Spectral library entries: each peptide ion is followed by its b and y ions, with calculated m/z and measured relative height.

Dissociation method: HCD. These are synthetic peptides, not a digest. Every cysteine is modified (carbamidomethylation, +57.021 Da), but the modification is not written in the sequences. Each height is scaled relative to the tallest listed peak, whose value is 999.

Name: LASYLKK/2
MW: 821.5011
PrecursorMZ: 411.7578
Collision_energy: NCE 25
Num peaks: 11
147.113 240 y1
185.128 430 b2
272.160 40 b3
275.208 90 y2
319.697 100 y5++
355.216 90 y6++
388.292 80 y3
435.224 50 b4
551.355 80 y4
638.387 999 y5
709.424 629 y6

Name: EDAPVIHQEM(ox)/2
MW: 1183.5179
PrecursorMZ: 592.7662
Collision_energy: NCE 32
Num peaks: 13
166.053 380 y1
245.077 699 b2
295.096 50 y2
316.114 90 b3
423.154 140 y3
435.213 999 y7++
470.731 100 y8++
512.235 50 b5
560.213 519 y4
673.297 480 y5
772.366 260 y6
869.419 889 y7
940.456 130 y8

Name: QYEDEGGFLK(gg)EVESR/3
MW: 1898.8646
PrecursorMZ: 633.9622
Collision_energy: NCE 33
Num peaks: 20
175.119 90 y1
262.151 340 y2
292.129 30 b2
391.194 300 y3
431.225 220 y6++
487.767 200 y7++
490.262 450 y4
561.301 130 y8++
589.812 30 y9++
618.323 100 y10++
619.305 999 y5
740.357 70 y12++
779.284 40 b7
804.879 50 y13++
861.442 749 y6
974.527 270 y7
1039.437 50 b9
1121.595 60 y8
1178.616 50 y9
1235.638 90 y10

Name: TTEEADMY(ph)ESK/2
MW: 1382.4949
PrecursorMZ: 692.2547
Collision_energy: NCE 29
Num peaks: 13
147.113 70 y1
203.103 519 b2
234.145 80 y2
332.145 70 b3
363.187 70 y3
461.188 80 b4
606.217 300 y4
641.731 70 y10++
737.258 420 y5
852.284 669 y6
923.322 999 y7
1052.364 609 y8
1181.407 719 y9

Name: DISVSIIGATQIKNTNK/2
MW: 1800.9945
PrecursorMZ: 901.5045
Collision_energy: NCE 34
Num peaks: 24
147.113 203 y1
229.118 437 b2
261.156 78 y2
316.150 468 b3
362.203 94 y3
415.219 109 b4
476.246 234 y4
502.251 250 b5
594.341 78 y11++
604.341 421 y5
615.335 78 b6
663.885 94 b13++
694.399 62 y13++
717.425 156 y6
728.419 62 b7
787.449 78 y15++
828.452 78 b16++
845.484 62 y7
946.532 219 y8
1017.569 156 y9
1074.590 999 y10
1187.674 734 y11
1300.758 140 y12
1387.790 515 y13